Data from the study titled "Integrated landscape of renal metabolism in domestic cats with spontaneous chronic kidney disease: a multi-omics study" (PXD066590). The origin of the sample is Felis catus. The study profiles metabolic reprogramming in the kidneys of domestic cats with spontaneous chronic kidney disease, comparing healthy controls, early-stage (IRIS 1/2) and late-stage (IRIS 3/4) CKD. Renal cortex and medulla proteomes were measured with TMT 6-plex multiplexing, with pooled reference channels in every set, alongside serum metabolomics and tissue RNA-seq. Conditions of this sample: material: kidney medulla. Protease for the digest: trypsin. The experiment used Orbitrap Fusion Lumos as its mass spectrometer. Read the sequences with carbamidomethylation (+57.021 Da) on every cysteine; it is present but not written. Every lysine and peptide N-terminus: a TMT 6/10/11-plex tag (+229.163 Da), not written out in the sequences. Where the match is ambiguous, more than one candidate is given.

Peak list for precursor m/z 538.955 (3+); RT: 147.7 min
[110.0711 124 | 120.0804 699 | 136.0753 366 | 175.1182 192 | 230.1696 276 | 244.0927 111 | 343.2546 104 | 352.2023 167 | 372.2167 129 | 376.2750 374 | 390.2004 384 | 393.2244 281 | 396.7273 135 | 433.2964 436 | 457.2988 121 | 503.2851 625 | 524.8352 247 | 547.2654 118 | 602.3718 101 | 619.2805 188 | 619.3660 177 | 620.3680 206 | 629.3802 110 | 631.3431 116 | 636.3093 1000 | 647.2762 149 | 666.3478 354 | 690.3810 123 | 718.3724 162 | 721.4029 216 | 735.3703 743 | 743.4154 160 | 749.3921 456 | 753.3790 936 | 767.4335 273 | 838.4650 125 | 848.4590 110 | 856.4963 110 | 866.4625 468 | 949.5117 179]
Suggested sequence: CLYSLINEAFR
ID confidence: firm
Alternatives: none in contention
PTMs: only the fixed ones
Theoretical neutral mass: 1613.8439 Da
Matched intensity: 66%
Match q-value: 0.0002
Source protein: Peroxisomal bifunctional enzyme (EHHADH, A0ABI8A615)
Organism: Felis catus
Precursor neutral mass: 1613.843 Da
Order not fixed by the main ion series: N7-E8, A9-F10
Ion assignments:
m/z 175.1182: y1
m/z 393.2244: y3
m/z 636.3093: y5
m/z 749.3921: y6
m/z 949.5117: y8
m/z 390.2004: b1
m/z 503.2851: b2
m/z 666.3478: b3
m/z 753.3790: b4
m/z 866.4625: b5
m/z 619.2805: y5-NH3
m/z 735.3703: b4-H2O
m/z 848.4590: b5-H2O
m/z 838.4650: a5
m/z 244.0927: int. NE
m/z 120.0804: F immonium
m/z 136.0753: Y immonium
m/z 230.1696: whole tag